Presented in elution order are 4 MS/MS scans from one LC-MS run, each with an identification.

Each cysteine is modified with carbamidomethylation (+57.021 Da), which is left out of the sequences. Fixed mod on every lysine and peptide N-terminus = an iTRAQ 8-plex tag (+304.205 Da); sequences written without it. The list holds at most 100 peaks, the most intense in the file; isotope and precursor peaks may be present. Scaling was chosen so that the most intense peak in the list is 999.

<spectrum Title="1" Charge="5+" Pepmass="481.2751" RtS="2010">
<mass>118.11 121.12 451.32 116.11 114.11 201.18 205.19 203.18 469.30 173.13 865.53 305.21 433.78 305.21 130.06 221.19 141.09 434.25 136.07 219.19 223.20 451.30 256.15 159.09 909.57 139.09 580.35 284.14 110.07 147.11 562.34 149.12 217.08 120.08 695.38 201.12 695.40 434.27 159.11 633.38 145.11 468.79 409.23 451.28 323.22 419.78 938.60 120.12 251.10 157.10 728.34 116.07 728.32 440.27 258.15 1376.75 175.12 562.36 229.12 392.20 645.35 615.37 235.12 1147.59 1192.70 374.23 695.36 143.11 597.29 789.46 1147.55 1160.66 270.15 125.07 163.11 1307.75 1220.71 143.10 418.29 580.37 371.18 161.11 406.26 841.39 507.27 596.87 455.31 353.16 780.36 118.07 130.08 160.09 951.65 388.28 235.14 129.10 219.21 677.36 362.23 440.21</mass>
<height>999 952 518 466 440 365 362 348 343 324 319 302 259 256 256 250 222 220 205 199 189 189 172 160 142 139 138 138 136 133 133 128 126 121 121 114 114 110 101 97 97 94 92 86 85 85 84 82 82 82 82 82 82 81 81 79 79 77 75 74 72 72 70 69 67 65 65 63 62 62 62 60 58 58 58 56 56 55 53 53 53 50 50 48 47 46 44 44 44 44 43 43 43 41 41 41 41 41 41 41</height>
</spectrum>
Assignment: EKAPWSSLSIDEK [secure]
Identified fragments:
114.11: reporter
116.11: reporter
118.11: reporter
120.12: reporter
121.12: reporter
159.09: Imm-W
406.26: a1
433.78: b2++
434.25: b1
451.32: y1
469.30: b3++
562.36: y2-H2O
580.35: y2
677.36: y3-H2O
695.40: y3
789.46: b9-NH3++
1220.71: b5
1307.75: b6
1376.75: b7-H2O

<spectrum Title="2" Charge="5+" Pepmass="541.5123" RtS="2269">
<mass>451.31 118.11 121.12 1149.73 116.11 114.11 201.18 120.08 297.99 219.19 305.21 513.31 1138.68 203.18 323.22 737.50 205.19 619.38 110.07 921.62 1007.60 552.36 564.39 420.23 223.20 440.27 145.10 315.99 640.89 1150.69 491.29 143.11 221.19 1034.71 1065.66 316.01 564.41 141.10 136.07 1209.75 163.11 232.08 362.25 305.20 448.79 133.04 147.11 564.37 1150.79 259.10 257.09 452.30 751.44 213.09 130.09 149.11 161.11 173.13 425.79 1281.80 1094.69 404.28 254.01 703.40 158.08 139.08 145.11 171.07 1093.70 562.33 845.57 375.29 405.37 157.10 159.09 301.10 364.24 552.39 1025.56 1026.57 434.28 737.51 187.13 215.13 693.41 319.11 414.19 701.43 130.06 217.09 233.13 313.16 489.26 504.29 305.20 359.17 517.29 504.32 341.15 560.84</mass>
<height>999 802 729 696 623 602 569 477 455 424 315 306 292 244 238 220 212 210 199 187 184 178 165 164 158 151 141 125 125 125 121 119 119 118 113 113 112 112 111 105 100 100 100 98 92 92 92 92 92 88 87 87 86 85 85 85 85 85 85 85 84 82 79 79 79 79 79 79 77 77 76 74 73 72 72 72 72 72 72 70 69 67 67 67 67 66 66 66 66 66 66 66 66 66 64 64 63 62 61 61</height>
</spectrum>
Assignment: KLALDMATNAACASLLK [probable]
Identified fragments:
114.11: reporter
116.11: reporter
118.11: reporter
121.12: reporter
133.04: Imm-C(cam)
425.79: b2++
451.31: y1
564.41: y2
640.89: b6++
703.40: y11-H2O++
737.51: b1
921.62: b3
1034.71: b4
1149.73: b5

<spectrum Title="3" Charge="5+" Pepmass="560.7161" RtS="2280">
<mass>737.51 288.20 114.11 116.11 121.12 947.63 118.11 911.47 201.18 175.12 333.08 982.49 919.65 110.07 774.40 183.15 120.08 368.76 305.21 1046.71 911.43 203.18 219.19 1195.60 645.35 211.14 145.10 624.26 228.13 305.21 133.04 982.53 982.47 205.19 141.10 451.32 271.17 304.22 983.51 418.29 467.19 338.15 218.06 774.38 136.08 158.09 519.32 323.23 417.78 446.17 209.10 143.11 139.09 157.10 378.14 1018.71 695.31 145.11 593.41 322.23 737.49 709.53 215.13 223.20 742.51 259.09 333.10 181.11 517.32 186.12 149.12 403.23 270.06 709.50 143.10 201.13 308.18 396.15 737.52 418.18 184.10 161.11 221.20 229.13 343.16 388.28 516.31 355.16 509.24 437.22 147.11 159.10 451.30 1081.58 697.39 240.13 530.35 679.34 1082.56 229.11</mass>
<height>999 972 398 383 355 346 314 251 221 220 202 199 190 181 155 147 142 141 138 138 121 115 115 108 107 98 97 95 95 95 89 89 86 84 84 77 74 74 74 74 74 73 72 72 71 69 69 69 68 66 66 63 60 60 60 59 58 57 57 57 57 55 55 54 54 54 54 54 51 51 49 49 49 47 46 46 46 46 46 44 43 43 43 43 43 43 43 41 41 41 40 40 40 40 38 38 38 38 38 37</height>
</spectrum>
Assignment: KPLVLCGDLNVAHEEIDLR [secure]
Identified fragments:
110.07: Imm-H
114.11: reporter
116.11: reporter
118.11: reporter
121.12: reporter
133.04: Imm-C(cam)
158.09: y1-NH3
175.12: y1
271.17: y2-NH3
288.20: y2
333.08: CGD internal
343.16: DLN internal
378.14: HEE-H2O internal
396.15: HEE internal
403.23: y3
417.78: b2++
437.22: VAHE internal
446.17: LCGD internal
516.31: y4
645.35: y5
709.53: a1
737.52: b1
774.40: y6
911.47: y7
919.65: a3
947.63: b3
982.49: y8
983.51: y17++
1046.71: b4
1081.58: y9
1195.60: y10

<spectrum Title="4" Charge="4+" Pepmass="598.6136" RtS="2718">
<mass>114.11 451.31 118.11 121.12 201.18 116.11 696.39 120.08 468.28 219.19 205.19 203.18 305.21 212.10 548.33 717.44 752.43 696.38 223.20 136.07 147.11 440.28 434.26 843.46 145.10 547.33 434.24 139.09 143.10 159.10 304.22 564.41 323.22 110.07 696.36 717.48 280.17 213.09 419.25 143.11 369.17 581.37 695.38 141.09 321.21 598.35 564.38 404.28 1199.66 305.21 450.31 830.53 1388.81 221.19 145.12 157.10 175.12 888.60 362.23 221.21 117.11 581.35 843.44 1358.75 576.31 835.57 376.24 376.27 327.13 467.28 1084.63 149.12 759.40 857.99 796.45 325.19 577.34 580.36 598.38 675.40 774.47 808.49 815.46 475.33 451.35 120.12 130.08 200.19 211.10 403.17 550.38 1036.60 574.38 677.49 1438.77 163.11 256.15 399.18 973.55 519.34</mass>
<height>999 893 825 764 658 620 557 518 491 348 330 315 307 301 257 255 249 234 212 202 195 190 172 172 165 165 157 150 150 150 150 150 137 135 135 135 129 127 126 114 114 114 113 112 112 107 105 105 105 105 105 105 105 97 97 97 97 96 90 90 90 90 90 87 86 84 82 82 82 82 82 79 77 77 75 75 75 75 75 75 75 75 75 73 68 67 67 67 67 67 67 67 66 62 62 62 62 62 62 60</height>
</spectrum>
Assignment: YLDFLKDPNLIK [secure]
Identified fragments:
114.11: reporter
116.11: reporter
117.11: reporter
118.11: reporter
120.12: reporter
121.12: reporter
136.07: Imm-Y
327.13: DPN internal
440.28: a1
451.31: y1
468.28: b1
564.41: y2
581.35: b2
677.49: y3
696.39: b3
752.43: b7++
808.49: DFLK internal
815.46: a4
843.46: b4
857.99: b9++
888.60: y5
1388.81: b6

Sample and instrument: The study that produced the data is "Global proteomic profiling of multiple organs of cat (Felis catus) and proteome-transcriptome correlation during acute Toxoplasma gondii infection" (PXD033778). The sample comes from Felis catus. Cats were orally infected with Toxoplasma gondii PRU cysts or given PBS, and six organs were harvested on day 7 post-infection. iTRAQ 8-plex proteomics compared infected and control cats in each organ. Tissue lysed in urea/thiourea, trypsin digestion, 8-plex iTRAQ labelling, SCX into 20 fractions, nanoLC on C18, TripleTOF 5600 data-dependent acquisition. The sample: time: 7 days post-infection. The digestion used trypsin. The peptides were measured on TripleTOF 5600.